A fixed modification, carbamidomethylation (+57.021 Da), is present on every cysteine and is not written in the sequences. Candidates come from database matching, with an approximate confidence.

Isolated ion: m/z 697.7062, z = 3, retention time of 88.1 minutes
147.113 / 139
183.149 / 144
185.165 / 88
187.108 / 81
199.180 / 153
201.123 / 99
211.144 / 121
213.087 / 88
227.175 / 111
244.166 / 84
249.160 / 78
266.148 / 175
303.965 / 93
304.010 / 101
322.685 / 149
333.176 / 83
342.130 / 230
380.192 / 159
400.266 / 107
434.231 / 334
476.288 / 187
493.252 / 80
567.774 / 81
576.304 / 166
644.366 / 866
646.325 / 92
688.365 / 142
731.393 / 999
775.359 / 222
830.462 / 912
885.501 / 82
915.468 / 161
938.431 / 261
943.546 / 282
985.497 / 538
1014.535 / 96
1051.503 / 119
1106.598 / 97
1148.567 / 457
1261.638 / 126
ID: PLPPAPAPDEYLVSPITGEK [99%]
Formula: C97H151N21O30
Monoisotopic mass: 2090.0936 Da
Share of listed intensity explained: 56%
Cleavages seen: 9 of 19
Source protein: Splicing factor 3A subunit 1 (SF3A1, A2VDN6)
Residues: 400-419
Order taken from the database: P1-L2, P3-A5, P6-E10, P15-T17, G18-E19
Marked peaks:
m/z 147.113: y1
m/z 183.149: a2
m/z 187.108: internal VS
m/z 211.144: b2
m/z 213.087: internal PD
m/z 266.148: internal PPA
m/z 322.685: y6(2+)
m/z 333.176: y3
m/z 342.130: internal PDE
m/z 476.288: b5
m/z 731.393: y7
m/z 830.462: y8
m/z 943.546: y9
m/z 985.497: b10
m/z 1106.598: y10
m/z 1148.567: b11
m/z 1261.638: b12

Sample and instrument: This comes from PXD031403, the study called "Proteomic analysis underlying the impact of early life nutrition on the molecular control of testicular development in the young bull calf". Material from Bos taurus was analysed. The sample: material: testes parenchyma. Protein digestion was performed with trypsin. Instrument: Q Exactive, HCD.